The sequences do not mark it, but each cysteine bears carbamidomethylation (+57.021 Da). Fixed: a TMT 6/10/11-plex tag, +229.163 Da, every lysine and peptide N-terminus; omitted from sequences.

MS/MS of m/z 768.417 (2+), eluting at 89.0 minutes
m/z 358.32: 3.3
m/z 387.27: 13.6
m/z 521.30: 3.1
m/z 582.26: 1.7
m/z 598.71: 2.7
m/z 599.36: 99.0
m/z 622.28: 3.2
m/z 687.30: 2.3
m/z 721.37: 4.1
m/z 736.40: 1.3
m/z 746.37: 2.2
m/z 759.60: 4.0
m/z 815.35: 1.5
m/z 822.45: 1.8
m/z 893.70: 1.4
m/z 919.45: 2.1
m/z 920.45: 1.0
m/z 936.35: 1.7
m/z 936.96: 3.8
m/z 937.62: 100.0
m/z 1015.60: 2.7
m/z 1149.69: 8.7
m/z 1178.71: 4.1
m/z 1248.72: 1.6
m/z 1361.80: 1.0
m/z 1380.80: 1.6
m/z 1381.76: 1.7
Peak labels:
mz,ion
387.27,y3
599.36,y5
1015.60,y9
1178.71,y10
358.32,b1
521.30,b2
622.28,b3
721.37,b4
822.45,b5
937.62,b6
1149.69,b8
1248.72,b9
1361.80,b10
919.45,b6-18
759.60,parent-18^2
Rank 1: QYTVTDPDVLR
Confidence: confident, 99%
Mods: only the fixed ones
Chemical formula: C65[13C]4H111N16[15N]O22
Monoisotopic mass: 1534.8194 Da
Intensity explained: 92%
Backbone bonds with an ion: 9 of 10
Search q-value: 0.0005
Termini: one end was not made by the enzyme
Order not shown by the fragments: P7-D8

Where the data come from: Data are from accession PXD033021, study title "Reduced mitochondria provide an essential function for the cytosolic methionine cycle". The sample was prepared from Paratrimastix pyriformis. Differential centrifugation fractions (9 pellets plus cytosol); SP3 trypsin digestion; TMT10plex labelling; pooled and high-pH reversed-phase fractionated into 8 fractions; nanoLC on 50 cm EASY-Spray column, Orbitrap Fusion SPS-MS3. Experimental condition: material: cells; tmt channels: differential centrifugation subcellular fractions (LOPIT). Proteins were subjected to digestion with trypsin. Fragmentation by CID; spectra measured on Orbitrap Fusion. Fragment tolerance: 0.5 m/z.